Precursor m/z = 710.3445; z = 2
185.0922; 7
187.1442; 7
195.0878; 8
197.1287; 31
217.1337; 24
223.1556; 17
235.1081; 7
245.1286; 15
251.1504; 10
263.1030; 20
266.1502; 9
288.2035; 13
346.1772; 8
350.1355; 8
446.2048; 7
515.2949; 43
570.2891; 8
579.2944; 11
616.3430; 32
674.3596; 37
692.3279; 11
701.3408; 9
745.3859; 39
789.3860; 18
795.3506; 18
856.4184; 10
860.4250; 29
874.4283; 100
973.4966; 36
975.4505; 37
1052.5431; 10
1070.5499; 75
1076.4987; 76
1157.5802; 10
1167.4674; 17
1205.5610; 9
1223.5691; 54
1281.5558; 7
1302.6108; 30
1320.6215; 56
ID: FDSPVEETPATAR - confident
Theoretical neutral mass: 1418.6678 Da
Precursor error: +4.7 ppm
Protein's organism: Saccharomyces cerevisiae
Stretches of unproven order: F1-D2, P9-R13
Ion assignments:
515.2949,y5+
616.3430,y6+
745.3859,y7+
874.4283,y8+
973.4966,y9+
1070.5499,y10+
1157.5802,y11+
579.2944,y11++
263.1030,b2+
350.1355,b3+
856.4184,y8-H2O+
1052.5431,y10-H2O+
570.2891,y11-H2O++
235.1081,a2+
701.3408,precursor-H2O++
185.0922,internal SP
197.1287,internal PV

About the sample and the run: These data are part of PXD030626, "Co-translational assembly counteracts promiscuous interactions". This sample is of Saccharomyces cerevisiae origin. Experimental condition: material: affinity pull-down eluate. The sample was digested using trypsin. The experiment used Orbitrap Fusion Lumos as its mass spectrometer. Note that fragments of known charge are reported as if singly charged.